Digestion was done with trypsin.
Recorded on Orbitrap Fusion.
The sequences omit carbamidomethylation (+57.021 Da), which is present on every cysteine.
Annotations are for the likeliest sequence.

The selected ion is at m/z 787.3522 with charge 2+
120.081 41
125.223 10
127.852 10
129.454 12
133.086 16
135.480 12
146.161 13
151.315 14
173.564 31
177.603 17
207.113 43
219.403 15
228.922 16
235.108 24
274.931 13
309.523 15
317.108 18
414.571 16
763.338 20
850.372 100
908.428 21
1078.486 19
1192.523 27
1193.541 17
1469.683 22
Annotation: 120.081 imm F; 207.113 a(2); 235.108 b(2); 763.338 y(6); 850.372 y(7); 1192.523 y(10)
Sequence: SFFDNISCEAVER (probable)
Modified residues: only the fixed ones
Elemental formula: C67H100N18O24S
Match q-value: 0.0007
Order not fixed by the main ion series: S1-F2, D4-I6, C8-R13